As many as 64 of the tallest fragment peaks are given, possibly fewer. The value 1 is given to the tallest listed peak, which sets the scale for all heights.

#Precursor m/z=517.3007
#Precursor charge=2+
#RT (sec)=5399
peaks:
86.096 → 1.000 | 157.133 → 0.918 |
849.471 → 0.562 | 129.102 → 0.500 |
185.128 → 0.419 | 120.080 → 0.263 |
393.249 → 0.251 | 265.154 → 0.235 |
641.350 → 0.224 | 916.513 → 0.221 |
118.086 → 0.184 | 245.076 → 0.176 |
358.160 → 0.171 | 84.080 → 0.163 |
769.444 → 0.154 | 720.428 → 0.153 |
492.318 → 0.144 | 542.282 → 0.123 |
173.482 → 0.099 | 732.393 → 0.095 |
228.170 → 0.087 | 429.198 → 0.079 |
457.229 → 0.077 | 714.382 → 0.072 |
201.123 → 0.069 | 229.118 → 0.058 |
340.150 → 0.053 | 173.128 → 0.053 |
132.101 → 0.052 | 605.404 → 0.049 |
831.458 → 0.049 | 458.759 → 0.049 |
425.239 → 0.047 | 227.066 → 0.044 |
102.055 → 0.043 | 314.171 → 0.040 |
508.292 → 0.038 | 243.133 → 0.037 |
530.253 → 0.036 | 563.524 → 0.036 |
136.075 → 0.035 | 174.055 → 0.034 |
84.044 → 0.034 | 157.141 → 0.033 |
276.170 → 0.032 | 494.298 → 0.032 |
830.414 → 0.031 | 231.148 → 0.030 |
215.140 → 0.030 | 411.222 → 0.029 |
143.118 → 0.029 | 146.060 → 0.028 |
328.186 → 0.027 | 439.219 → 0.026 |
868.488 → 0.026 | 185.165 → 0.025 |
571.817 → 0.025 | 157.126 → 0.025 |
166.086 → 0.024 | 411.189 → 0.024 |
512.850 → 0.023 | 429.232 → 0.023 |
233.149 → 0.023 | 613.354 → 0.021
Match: AIEDLVKFV, very strong
Elemental formula: C49H80N10O14; Precursor error: +1.3 ppm; Share of listed intensity explained: 81%; Order not fixed by the main ion series: A1-I2
Explained peaks:
imm. L/I: 86.096
a2: 157.133
y7: 849.471
b2: 185.128
imm. F: 120.080
y3: 393.249
y2: 265.154
b6: 641.350
b8: 916.513
y1: 118.086
int. ED: 245.076
int. IED: 358.160
imm. K-NH3: 84.080
b7: 769.444
y6: 720.428
y4: 492.318
b5: 542.282
int. VK: 228.170
b4: 429.198
int. EDLV: 457.229
int. DL-CO: 201.123
int. DL: 229.118
int. IED-H2O: 340.150
y5: 605.404
y7-H2O: 831.458
b8^2+: 458.759
y7^2+: 425.239
int. ED-H2O: 227.066
imm. E: 102.055
b3: 314.171
precursor-H2O^2+: 508.292
int. IE: 243.133
imm. E-H2O: 84.044
int. KF: 276.170
int. IE-CO: 215.140
int. DLV: 328.186
b4-H2O: 411.189
a6: 613.354

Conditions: Biological source: Homo sapiens. The sample: run type: fraction series; strain: SK-N-MC expressing HLA-A*02:01; material: cells; health: Ewing sarcoma; treatment: interferon gamma; dose: 100 IU/mL; time: 24 h; extract: HLA class I peptides (bb7.2 immunoprecipitation); fraction: 1. No protease digestion was performed before the peptides were measured. Tandem mass spectra were obtained on Orbitrap Fusion by means of HCD fragmentation.